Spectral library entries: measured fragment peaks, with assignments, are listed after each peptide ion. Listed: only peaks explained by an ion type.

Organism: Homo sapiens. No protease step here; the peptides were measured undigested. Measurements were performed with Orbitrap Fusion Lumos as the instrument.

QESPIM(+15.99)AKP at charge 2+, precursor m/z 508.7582
BEGIN PEAKS
116.071[349] y(1)
230.114[160] a(2)
241.083[191] b(2)-NH3
244.166[121] y(2)
258.109[156] b(2)
347.176[146] internal M(+15.99)AK
358.181[145] internal PIM(+15.99)
429.218[117] internal PIM(+15.99)A
462.240[227] y(4)
538.253[108] b(5)-NH3
557.314[327] internal PIM(+15.99)AK
575.324[103] y(5)
608.379[91] y(6)-CH4SO
672.378[1000] y(6)
684.305[312] b(6)-H2O
695.412[106] y(7)-CH4SO
755.342[384] b(7)-H2O
759.410[636] y(7)
883.437[207] b(8)-H2O
END PEAKS
Posterior probability: 99%

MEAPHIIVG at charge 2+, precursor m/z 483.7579
BEGIN PEAKS
104.053[212] immonium M
175.108[195] y(2)
233.096[333] a(2)
235.120[127] internal PH
251.151[76] internal HI
261.091[295] b(2)
306.157[75] internal APH
332.129[49] b(3)
348.204[86] internal PHI
364.236[51] internal HII
419.242[128] internal APHI
435.200[64] internal EAPH
461.289[109] internal PHII
538.246[52] a(5)
538.337[78] y(5)
560.357[77] internal PHIIV
566.241[613] b(5)
635.390[127] y(6)
651.331[202] a(6)
679.326[1000] b(6)
706.427[180] y(7)
764.415[179] a(7)
792.410[636] b(7)
817.459[43] y(8)-H2O
835.470[170] y(8)
END PEAKS
Posterior probability: 99%

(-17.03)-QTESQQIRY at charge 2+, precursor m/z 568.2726
BEGIN PEAKS
102.055[211] immonium E
182.082[164] y(1)
338.184[943] y(2)
342.131[185] b(3)
429.163[191] b(4)
451.268[562] y(3)
579.327[1000] y(4)
685.282[234] b(6)
690.359[167] y(5)-NH3
707.386[424] y(5)
777.392[185] y(6)-NH3
794.419[743] y(6)
END PEAKS
Posterior probability: 99%

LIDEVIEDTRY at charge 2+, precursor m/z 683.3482
BEGIN PEAKS
136.076[25] immonium Y
182.082[17] y(1)
199.181[296] a(2)
217.083[11] internal DT
227.176[85] b(2)
229.119[17] internal ID
245.078[62] internal DE
338.184[10] y(2)
342.203[84] b(3)
344.146[63] internal DEV
358.162[35] internal IDE
439.231[127] y(3)
443.251[28] a(4)
457.231[74] internal IDEV
471.246[91] b(4)
542.320[33] a(5)
552.304[12] b(5)-H2O
554.259[70] y(4)
570.315[58] b(5)
796.386[479] y(6)
895.455[213] y(7)
1006.487[11] y(8)-H2O
1024.497[168] y(8)
1121.514[37] y(9)-H2O
1139.524[1000] y(9)
1252.609[72] y(10)
END PEAKS
Posterior probability: 99%